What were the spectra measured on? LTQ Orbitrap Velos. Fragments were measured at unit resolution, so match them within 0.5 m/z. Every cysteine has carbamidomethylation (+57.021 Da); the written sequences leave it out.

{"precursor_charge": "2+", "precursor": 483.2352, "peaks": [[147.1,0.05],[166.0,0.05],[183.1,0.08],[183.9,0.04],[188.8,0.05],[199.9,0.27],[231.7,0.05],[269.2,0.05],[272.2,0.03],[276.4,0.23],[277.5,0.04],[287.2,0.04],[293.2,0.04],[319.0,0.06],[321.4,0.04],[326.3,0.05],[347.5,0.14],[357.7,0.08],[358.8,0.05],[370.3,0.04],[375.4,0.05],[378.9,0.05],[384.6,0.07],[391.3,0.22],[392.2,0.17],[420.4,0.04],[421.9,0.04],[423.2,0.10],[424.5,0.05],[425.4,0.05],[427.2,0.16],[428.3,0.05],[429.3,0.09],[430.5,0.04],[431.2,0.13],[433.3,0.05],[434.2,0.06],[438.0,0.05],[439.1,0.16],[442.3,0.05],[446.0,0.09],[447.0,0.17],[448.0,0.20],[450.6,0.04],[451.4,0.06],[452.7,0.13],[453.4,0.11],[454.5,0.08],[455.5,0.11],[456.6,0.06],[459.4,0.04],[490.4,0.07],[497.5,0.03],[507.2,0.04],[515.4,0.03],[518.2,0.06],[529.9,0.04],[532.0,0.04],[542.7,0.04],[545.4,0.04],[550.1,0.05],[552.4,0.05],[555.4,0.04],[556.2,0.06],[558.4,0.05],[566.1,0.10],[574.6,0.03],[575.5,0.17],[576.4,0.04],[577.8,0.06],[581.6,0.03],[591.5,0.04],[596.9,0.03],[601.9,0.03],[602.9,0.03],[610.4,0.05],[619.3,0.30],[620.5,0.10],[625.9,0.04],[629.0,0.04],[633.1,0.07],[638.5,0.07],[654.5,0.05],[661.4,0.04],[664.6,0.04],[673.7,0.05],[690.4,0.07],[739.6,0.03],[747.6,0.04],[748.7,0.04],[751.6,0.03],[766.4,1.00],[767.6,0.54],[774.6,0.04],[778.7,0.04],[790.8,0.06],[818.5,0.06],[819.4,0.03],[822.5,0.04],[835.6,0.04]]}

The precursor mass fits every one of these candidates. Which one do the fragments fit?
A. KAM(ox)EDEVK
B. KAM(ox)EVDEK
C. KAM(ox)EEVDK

(B)
Matched b and y fragment ions: 9 for A, 11 for B and 7 for C.

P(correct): 95%
Assignments: 147.1 = y1, 183.1 = b2-NH3, 276.4 = y2, 347.5 = b3, 391.3 = y3, 490.4 = y4, 558.4 = b5-NH3, 575.5 = b5, 576.4 = b5 isotope, 619.3 = y5, 620.5 = y5 isotope, 690.4 = b6, 766.4 = y6, 767.6 = y6 isotope